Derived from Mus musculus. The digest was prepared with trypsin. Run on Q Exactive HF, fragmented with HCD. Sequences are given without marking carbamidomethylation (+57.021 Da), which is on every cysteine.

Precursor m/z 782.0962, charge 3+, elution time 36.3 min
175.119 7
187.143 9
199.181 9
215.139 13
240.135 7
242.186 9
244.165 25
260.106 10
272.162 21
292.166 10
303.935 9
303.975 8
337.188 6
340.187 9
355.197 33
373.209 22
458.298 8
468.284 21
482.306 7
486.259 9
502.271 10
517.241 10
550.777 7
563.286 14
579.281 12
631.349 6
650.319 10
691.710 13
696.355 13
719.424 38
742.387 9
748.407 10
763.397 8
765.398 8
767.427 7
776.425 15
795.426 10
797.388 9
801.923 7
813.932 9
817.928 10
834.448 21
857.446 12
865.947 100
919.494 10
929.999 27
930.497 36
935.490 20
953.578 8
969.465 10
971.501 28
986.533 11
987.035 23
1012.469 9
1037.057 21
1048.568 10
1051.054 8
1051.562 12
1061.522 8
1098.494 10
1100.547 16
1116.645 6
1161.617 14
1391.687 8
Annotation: 244.17 (y2 +PK), 719.42 (y6), 834.45 (y7 +D), 971.50 (y8 +H), 486.26 (y8^2), 1100.55 (y9 +E), 550.78 (y9^2), 1391.69 (y11 +YK), 696.36 (y11^2), 865.95 (y14^2 +PLE), 930.00 (y15^2 +K), 986.53 (y16^2 +L), 1037.06 (y17^2 +T), 691.71 (y17^3), 748.41 (y19^3 +GI), 272.16 (b3 +TGI), 373.21 (b4 +T), 953.58 (b9), 1116.65 (b10 +Y), 1051.05 (b18^2), 857.45 (y14-17^2), 355.20 (b4-18), 468.28 (b5-18), 776.43 (parent-17^3), 187.14 (IT-28 internal), 215.14 (IT internal), 242.19 (LK internal), 292.17 (YK internal), 340.19 (PLE internal), 631.35 (PLEYK internal), 930.50 (y15^2 isotope), 987.04 (y16^2 isotope), 1051.56 (b18^2 isotope)
Shortlist:
* TGITLKPLEYKEHDFRTAPK [99%]
PTMs: none
Elemental formula: C107H170N28O31
Calculated mass: 2343.2587 Da
Intensity explained: 68%
Species: Mus musculus
Order taken from the database: G2-I3, P7-E9, F15-A18, P19-K20